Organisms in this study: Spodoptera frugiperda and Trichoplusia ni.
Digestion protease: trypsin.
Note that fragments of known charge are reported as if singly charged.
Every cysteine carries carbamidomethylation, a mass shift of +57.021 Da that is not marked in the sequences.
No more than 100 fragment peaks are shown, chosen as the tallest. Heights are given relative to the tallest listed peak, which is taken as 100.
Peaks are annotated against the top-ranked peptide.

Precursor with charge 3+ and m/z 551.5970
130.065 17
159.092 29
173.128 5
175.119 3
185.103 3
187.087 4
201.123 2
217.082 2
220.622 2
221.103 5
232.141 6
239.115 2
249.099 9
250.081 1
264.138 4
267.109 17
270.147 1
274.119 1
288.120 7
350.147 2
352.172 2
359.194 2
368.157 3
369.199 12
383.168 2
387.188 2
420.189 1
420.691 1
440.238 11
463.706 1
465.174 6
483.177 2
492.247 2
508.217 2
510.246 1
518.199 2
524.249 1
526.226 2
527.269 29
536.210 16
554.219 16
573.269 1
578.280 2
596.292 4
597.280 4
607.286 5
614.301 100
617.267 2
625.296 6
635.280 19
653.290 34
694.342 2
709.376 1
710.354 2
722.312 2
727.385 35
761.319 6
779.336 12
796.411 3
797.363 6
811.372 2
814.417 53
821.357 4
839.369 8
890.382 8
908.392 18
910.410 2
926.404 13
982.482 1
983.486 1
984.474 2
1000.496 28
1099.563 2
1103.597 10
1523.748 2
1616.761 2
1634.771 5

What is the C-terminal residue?
The residue is arginine (R).

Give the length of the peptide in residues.
Number of residues: 15.

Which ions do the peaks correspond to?
  175.12 y1 +R
  232.14 y2 +G
  369.20 y3 +H
  185.10 y3^2+
  440.24 y4 +A
  220.62 y4^2+
  527.27 y5 +S
  264.14 y5^2+
  614.30 y6 +S
  727.39 y7 +L
  814.42 y8 +S
  1000.50 y9 +W
  1099.56 y10 +V
  1523.75 y14
  267.11 b2 +EH
  368.16 b3 +T
  554.22 b5 +DA
  653.29 b6 +V
  839.37 b7 +W
  420.19 b7^2+
  926.40 b8 +S
  463.71 b8^2+
  352.17 y3-NH3
  510.25 y5-NH3
  596.29 y6-H2O
  597.28 y6-NH3
  709.38 y7-H2O
  710.35 y7-NH3
  796.41 y8-H2O
  982.48 y9-H2O
  249.10 b2-H2O
  350.15 b3-H2O
  465.17 b4-H2O
  536.21 b5-H2O
  635.28 b6-H2O
  821.36 b7-H2O
  908.39 b8-H2O
  239.12 a2
  526.23 a5
  625.30 a6
  811.37 a7
  173.13 SL-CO internal
  201.12 SL internal
  217.08 TD internal
  274.12 WS internal
  288.12 TDA internal
  359.19 LSSA internal
  383.17 SSAH internal
  387.19 TDAV internal
  159.09 imm. W
  420.69 b7^2+ isotope
  983.49 y9-H2O isotope

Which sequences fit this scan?
EHTDAVWSLSSAHGR (very high)

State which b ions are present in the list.
b2, b3, b5, b6, b7 and b8.

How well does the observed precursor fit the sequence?
The deviation from the calculated m/z of 551.5974 is -0.7 ppm.